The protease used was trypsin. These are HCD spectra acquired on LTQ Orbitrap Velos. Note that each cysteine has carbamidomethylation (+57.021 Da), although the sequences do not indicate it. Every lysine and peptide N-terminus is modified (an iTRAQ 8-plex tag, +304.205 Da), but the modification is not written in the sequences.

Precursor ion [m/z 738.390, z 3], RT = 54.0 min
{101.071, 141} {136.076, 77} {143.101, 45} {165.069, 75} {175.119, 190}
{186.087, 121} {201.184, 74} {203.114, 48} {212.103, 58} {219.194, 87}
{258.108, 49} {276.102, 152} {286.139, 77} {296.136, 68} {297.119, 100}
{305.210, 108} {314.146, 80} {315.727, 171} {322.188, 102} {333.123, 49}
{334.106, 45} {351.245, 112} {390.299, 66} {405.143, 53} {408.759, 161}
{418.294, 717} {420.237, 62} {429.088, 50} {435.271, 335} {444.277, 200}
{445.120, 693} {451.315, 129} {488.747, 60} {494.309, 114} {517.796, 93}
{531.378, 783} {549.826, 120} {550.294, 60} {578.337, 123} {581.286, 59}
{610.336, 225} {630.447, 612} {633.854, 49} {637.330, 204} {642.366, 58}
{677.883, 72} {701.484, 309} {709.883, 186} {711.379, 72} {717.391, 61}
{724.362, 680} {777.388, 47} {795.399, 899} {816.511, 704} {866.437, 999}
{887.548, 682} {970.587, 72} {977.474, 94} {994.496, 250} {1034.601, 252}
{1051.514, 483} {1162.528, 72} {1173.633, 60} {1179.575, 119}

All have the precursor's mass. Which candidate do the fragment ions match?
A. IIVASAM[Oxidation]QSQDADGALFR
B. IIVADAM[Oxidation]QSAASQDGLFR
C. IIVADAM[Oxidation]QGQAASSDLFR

IIVADAM[Oxidation]QGQAASSDLFR, option C. b and y ions that find a matching peak: 7 for A, 12 for B and 17 for C.

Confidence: very high
Marked peaks:
- y8, 866.437
- y7, 795.399
- b2, 531.378
- b1, 418.294
- b5, 816.511
- b6, 887.548
- y6, 724.362
- b3, 630.447
- y10, 1051.514
- y3, 435.271
- b4, 701.484
- y9, 994.496
- y5, 637.330
- y1, 175.119
- int(M[Oxidation]Q), 276.102
- imm. Q, 101.071
- int(QG), 186.087
- y11, 1179.575
- intact tag, 305.210
- y2, 322.188
- y9-NH3, 977.474
- int(QGQ), 314.146
- int(VAD), 286.139
- b7-CH4SO, 970.587
- a1, 390.299
- y9-H2O^2, 488.747
- y4, 550.294
- y11-H2O^2, 581.286
- int(ADAM[Oxidation]), 405.143
- int(ADA), 258.108
- int(M[Oxidation]QG), 333.123
- y7-H2O, 777.388
- int(DAM[Oxidation]), 334.106